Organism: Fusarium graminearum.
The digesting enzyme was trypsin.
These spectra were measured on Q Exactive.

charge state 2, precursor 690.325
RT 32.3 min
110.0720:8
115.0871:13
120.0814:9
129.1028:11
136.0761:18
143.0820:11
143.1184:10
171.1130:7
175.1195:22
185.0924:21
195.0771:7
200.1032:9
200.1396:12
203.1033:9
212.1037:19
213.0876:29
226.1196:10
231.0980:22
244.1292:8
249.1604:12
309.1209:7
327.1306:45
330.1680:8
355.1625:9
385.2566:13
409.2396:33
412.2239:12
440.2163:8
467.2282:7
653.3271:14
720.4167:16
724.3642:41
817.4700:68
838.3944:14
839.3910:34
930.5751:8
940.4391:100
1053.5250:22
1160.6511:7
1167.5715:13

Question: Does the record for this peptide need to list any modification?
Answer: Nope.

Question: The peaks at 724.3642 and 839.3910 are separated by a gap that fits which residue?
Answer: The spacing comes out at 115.0268. That corresponds to aspartate (D), residue mass 115.0269.

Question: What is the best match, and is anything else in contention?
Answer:
1. DPNITDASVYER | 0.99

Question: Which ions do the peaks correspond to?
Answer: imm. Y = 136.0761, y1 = 175.1195, a2 = 185.0924, b2-18 = 195.0771, internal PN = 212.1037, b2 = 213.0876, b3-18 = 309.1209, b3 = 327.1306, internal ITD = 330.1680, b4 = 440.2163, y3 = 467.2282, y5 = 653.3271, y6 = 724.3642, y7 = 839.3910, y8 = 940.4391, y9 = 1053.5250, y10 = 1167.5715

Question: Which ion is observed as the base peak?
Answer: The peak at m/z 940.4391 belongs to y8, i.e. the last 8 residues (TDASVYER), charge 1+.

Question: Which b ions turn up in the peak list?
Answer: b2, b3 and b4.

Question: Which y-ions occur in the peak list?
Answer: y1, y3, y5, y6, y7, y8, y9 and y10.